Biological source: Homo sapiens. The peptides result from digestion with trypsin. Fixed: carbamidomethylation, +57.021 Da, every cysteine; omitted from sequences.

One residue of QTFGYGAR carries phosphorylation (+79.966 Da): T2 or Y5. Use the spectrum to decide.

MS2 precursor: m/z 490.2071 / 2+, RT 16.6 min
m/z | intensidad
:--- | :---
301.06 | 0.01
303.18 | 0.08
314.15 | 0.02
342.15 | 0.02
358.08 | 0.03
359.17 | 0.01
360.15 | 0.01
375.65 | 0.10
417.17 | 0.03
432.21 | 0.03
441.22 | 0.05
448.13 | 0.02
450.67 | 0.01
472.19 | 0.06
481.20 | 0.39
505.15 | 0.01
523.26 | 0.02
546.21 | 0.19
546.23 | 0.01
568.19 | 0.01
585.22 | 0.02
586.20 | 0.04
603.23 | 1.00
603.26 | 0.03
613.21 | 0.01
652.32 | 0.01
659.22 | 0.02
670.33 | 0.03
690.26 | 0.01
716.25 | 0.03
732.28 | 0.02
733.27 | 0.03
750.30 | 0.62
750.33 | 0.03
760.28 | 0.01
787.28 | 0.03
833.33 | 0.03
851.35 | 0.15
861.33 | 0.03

Y5 bears the modification, and the peptide is QTFGY[Phospho]GAR. Judged by y4 at 546.21, y5 at 603.23 and y6 at 750.30, the fit is to Y5 and not to T2.

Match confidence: 99%
Ions assigned:
* 603.23 = y5
* 750.30 = y6
* 481.20 = precursor-H2O 2+
* 546.21 = y4
* 851.35 = y7
* 375.65 = y6 2+
* 303.18 = y3
* 441.22 = precursor-H3PO4 2+
* 586.20 = y5-NH3
* 716.25 = b6-H2O
* 787.28 = b7-H2O
* 417.17 = b4-NH3
* 733.27 = y6-NH3
* 833.33 = y7-H2O
* 358.08 = int. GY[Phospho]G
* 448.13 = int. FGY[Phospho]
* 659.22 = b5-H2O
* 360.15 = b3-NH3
* 359.17 = b3-H2O
* 505.15 = int. FGY[Phospho]G
* 301.06 = int. GY[Phospho]